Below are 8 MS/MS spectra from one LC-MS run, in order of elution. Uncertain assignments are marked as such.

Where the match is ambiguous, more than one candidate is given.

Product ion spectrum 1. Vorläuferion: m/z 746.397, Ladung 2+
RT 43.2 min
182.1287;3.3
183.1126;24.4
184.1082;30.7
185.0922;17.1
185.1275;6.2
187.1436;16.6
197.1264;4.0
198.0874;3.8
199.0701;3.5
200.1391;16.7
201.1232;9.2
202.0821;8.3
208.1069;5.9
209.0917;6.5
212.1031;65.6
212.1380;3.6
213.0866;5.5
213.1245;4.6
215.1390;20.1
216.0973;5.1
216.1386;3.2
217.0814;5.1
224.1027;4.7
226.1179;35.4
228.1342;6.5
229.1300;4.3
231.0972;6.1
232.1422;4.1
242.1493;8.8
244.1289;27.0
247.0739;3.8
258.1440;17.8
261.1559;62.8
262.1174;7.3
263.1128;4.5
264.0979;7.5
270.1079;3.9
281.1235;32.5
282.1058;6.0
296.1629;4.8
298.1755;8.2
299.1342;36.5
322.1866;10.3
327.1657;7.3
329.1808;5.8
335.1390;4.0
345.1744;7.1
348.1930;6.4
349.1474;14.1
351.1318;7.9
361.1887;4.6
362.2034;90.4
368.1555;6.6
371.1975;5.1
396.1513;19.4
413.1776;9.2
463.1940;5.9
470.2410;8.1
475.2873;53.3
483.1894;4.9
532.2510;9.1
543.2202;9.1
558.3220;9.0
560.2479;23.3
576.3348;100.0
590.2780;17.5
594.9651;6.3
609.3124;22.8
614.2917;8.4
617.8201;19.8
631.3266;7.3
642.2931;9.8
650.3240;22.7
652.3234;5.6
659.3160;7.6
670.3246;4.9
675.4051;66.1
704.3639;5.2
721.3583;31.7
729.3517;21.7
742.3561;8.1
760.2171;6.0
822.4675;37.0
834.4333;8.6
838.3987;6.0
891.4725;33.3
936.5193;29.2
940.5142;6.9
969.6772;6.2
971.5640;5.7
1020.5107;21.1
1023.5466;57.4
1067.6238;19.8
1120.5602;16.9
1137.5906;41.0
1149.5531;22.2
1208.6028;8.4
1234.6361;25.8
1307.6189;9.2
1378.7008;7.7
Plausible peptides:
#1 IGSPNSNFVTLTNK 98%
Marked peaks: int(VT-H2O) 183.11 | int(PN-CO) 184.11 | int(SP) 185.09 | int(TL-CO) 187.14 | int(TL-H2O) 197.13 | int(TN-H2O) 198.09 | int(VT) 201.12 | int(NS) 202.08 | int(PN) 212.10 | int(TL) 215.14 | int(TN) 216.10 | y2-NH3 244.13 | b3 258.14 | y2 261.16 | int(NF) 262.12 | int(SPN-H2O) 281.12 | int(SPN) 299.13 | int(LTN) 329.18 | y3-NH3 345.17 | int(FVT) 348.19 | int(NFV) 361.19 | y3 362.20 | int(PNSN) 413.18 | int(NSNF) 463.19 | y4 475.29 | y5-H2O 558.32 | int(PNSNF) 560.25 | y5 576.33 | y11-NH3++ 609.31 | y11++ 617.82 | int(PNSNFV) 659.32 | b7 670.32 | y6 675.41 | y7 822.47 | y8 936.52 | y9 1023.55 | y10-NH3 1120.56 | y10 1137.59 | y11 1234.64 | y13 1378.70

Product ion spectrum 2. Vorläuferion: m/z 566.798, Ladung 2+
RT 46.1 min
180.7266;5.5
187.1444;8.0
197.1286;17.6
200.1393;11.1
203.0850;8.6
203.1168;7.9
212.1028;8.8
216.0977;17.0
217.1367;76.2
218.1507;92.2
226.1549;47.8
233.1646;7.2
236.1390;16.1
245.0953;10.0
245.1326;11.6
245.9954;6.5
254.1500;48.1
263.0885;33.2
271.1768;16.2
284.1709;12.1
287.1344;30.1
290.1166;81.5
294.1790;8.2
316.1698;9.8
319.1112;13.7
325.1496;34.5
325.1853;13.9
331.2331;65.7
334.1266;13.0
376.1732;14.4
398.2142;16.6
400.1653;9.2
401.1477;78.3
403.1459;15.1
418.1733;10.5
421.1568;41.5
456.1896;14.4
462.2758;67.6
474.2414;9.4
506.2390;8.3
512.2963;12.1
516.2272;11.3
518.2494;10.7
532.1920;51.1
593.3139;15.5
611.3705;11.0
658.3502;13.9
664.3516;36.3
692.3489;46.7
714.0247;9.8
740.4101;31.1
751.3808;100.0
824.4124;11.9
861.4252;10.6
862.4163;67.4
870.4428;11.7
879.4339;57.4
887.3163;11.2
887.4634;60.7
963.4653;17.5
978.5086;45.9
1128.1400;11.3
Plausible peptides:
#1 GPVQSAMMLAK 99%
Marked peaks: int(PV) 197.13 | y2-H2O 200.14 | int(AM) 203.09 | int(QS) 216.10 | int(ML-CO) 217.14 | y2 218.15 | a3 226.15 | b3-H2O 236.14 | int(ML) 245.13 | b3 254.15 | int(MM) 263.09 | int(QSA) 287.13 | int(SAM) 290.12 | int(MLA) 316.17 | int(PVQ) 325.19 | y3 331.23 | int(AMM) 334.13 | int(MML) 376.17 | int(QSAM) 418.17 | int(SAMM) 421.16 | y4 462.28 | y5 593.31 | y6 664.35 | y7 751.38 | y8-H2O 861.43 | y8-NH3 862.42 | y8 879.43 | y9 978.51

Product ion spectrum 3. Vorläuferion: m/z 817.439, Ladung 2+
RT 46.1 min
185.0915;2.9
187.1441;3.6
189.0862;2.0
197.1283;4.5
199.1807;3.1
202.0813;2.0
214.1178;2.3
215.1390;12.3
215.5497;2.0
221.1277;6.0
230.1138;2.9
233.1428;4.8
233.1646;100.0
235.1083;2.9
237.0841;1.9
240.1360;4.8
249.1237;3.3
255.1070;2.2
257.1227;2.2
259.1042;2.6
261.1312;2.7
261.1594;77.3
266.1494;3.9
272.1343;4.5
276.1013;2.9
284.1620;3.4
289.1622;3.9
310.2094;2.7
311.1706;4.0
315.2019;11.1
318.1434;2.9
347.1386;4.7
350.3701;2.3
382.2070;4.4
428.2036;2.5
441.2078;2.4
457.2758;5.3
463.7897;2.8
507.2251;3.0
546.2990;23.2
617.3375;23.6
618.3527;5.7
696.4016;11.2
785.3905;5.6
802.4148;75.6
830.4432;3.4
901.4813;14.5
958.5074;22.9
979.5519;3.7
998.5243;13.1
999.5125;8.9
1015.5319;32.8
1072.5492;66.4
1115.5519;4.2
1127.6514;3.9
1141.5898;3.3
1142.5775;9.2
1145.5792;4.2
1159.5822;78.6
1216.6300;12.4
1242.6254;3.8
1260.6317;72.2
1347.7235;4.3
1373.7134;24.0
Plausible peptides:
#1 FLLTSGGGVGQAGTVNR 99%
Marked peaks: int(LT-CO) 187.14 | int(TS) 189.09 | int(LT-H2O) 197.13 | int(SGG) 202.08 | int(VN) 214.12 | int(LT) 215.14 | int(AGT) 230.11 | a2 233.16 | int(GQA) 257.12 | int(SGGG) 259.10 | b2 261.16 | y2-NH3 272.13 | y2 289.16 | b4-H2O 457.28 | y5 546.30 | y6 617.34 | y8-NH3 785.39 | y8 802.41 | y9 901.48 | y10 958.51 | y11 1015.53 | y12 1072.55 | y13 1159.58 | y14-H2O 1242.63 | y14 1260.63 | y15 1373.71

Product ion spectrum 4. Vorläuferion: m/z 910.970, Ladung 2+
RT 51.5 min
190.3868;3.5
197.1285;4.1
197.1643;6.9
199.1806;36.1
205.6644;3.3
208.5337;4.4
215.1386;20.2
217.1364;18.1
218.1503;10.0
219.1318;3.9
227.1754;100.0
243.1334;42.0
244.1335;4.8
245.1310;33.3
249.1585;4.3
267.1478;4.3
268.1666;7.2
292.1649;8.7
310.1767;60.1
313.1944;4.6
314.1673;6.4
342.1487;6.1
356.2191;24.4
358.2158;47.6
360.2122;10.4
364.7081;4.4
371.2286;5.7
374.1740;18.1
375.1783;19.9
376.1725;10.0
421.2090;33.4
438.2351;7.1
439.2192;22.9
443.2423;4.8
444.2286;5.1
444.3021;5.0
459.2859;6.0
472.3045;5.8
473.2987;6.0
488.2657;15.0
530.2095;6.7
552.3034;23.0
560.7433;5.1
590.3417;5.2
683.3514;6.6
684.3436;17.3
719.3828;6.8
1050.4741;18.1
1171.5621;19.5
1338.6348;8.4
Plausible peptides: unassigned

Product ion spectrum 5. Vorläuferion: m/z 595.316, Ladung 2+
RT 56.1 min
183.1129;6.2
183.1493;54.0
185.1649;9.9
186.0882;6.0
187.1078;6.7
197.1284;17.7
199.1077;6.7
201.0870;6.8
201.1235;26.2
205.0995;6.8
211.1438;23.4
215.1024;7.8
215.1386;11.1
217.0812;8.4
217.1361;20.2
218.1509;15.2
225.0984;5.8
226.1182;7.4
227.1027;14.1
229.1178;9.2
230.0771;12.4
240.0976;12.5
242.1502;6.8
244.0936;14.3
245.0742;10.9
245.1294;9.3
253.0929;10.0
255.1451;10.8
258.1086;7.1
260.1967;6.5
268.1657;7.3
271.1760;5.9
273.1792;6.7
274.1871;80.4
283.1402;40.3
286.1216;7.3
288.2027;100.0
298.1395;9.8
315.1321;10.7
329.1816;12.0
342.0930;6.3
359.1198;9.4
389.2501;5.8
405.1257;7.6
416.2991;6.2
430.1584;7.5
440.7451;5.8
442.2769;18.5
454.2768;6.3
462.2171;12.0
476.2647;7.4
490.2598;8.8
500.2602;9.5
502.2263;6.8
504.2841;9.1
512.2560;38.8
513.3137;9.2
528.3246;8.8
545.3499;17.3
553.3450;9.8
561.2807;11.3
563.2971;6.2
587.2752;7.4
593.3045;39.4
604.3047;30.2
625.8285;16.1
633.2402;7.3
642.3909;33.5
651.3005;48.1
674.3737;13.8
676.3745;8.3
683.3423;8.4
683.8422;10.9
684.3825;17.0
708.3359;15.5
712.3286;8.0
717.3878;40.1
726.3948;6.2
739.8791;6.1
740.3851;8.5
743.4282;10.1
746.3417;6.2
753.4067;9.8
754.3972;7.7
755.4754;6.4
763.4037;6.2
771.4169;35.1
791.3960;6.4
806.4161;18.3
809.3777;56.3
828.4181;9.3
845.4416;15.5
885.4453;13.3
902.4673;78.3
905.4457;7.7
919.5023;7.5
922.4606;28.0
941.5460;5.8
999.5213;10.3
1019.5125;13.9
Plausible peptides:
#1 GIPLTDGFDVR 99%
Marked peaks: b3 268.17 | y2 274.19 | y5 593.30 | y6 708.34 | y7 809.38 | y8 922.46 | y9 1019.51

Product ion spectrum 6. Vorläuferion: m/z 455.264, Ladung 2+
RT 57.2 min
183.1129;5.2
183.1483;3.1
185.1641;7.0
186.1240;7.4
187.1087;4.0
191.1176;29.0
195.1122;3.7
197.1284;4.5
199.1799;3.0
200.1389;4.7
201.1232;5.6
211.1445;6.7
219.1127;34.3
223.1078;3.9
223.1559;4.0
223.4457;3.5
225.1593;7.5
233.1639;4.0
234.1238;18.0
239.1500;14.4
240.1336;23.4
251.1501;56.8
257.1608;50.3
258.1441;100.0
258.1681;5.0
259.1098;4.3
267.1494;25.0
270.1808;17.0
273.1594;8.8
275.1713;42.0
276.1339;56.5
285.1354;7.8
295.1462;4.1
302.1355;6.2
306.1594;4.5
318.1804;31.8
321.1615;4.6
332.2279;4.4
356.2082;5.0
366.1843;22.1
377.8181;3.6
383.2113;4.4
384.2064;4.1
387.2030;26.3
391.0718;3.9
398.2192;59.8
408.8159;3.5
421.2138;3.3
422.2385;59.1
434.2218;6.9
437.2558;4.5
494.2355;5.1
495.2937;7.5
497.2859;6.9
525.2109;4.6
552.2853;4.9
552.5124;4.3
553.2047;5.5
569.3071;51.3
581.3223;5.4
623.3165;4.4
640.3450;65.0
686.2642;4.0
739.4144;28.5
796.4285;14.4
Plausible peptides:
#1 GLVAFFQK 99%
Marked peaks: y2-H2O 257.16 | y2-NH3 258.14 | b3 270.18 | y2 275.17 | int(VAF) 318.18 | y3 422.24 | int(AFFQ) 494.24 | y4-NH3 552.29 | y4 569.31 | y5-NH3 623.32 | y5 640.35 | y6 739.41

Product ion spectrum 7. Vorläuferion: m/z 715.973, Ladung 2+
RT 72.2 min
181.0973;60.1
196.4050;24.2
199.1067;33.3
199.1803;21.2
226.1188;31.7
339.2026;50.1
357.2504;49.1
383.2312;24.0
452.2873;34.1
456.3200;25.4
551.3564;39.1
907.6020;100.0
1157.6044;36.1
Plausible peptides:
#1 ILPTVPQLIVPLK 90%
Marked peaks: a2 199.18 | int(PQL) 339.20 | y3 357.25 | int(PQLI) 452.29 | y4 456.32 | int(PQLIV) 551.36 | y8 907.60

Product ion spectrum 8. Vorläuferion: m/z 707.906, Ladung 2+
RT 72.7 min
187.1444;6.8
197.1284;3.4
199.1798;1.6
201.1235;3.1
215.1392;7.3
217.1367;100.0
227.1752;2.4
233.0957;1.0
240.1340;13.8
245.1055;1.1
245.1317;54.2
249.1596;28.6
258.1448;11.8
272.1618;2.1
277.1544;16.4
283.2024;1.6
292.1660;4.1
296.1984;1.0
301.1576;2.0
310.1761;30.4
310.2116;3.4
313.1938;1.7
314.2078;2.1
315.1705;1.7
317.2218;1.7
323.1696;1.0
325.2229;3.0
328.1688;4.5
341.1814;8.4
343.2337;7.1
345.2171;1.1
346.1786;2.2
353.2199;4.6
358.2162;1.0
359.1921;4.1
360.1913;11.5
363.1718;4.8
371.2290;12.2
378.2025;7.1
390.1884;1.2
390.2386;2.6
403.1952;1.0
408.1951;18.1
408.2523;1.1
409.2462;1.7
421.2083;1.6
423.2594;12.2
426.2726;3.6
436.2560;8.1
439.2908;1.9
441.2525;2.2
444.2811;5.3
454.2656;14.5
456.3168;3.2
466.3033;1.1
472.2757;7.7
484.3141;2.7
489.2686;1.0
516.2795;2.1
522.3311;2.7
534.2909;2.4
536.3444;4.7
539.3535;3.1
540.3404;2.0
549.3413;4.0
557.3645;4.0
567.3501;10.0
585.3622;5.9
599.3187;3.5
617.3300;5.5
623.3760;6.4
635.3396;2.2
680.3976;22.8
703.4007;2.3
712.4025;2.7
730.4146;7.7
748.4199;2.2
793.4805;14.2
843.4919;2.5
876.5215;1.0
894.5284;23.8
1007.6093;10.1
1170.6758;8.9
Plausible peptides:
#1 MLYLTLGSLIYK 99%
Marked peaks: int(LT-CO) 187.14 | int(LT-H2O) 197.13 | int(LI-CO) 199.18 | int(SL) 201.12 | int(LT) 215.14 | a2 217.14 | int(LI) 227.18 | int(LGS-H2O) 240.13 | b2 245.13 | int(LY-CO) 249.16 | int(LGS) 258.14 | int(TLG) 272.16 | int(LY) 277.15 | y2-H2O 292.17 | int(SLI-H2O) 296.20 | y2 310.18 | int(SLI) 314.21 | int(TLGS) 359.19 | int(YLT-H2O) 360.19 | int(LGSL) 371.23 | int(YLT) 378.20 | b3-H2O 390.19 | int(LYL) 390.24 | b3 408.20 | y3 423.26 | y4 536.34 | y5 623.38 | y6 680.40 | y7 793.48 | y8-H2O 876.52 | y8 894.53 | y9 1007.61 | y10 1170.68

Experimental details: The biological source of the sample is Leishmania mexicana MHOM/GT/2001/U1103. Proteolysis was carried out with trypsin. How were the spectra acquired? On Q Exactive, using HCD.